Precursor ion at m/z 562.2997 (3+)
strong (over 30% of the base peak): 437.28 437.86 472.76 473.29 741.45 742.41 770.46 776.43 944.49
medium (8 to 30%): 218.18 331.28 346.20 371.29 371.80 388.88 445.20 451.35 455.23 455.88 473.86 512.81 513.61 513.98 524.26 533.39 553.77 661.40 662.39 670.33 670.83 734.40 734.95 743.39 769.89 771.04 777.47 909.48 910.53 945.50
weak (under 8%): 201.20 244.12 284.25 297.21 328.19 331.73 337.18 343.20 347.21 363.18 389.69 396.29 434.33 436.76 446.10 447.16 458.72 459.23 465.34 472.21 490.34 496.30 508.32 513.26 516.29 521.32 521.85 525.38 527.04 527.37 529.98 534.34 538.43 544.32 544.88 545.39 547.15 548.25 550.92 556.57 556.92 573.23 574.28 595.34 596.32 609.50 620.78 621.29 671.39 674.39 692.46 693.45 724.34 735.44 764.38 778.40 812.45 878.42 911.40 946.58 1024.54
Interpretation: (tmtpro)-EVQDPAPAQVQAQ [high]
PTMs: a TMTpro tag on the N-terminus | Elemental formula: C66[13C]7H118N18[15N]2O25 | Precursor mass error: +1.2 ppm | Share of listed intensity explained: 51% | Organism: Homo sapiens
Interpreted peaks: 218.18 -> y2 | 328.19 -> y3-H2O | 346.20 -> y3 | 388.88 -> b4²⁺ | 434.33 -> b1 | 437.28 -> b5²⁺ | 445.20 -> y4 | 446.10 -> y4 M+1 | 472.76 -> b6²⁺ | 533.39 -> b2 | 573.23 -> y5 | 661.40 -> b3 | 662.39 -> b3 M+1 | 670.83 -> b10²⁺ | 734.40 -> b11²⁺ | 741.45 -> y7 | 742.41 -> y7 M+1 | 769.89 -> b12²⁺ | 776.43 -> b4 | 777.47 -> b4 M+1 | 812.45 -> y8 | 909.48 -> y9 | 944.49 -> b6 | 945.50 -> b6 M+1 | 1024.54 -> y10

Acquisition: Taxonomy: Homo sapiens. Sample conditions: material: cultured cells; extract: OOPS interface (RNA-bound proteins); mixed conditions: mesothelioma patient-derived cell lines 7T, 8T, 13T and healthy primary control cells. The digesting enzyme was trypsin. For these measurements the instrument was Orbitrap Fusion Lumos and fragmentation was done by CID. Fragment tolerance: 0.5 m/z.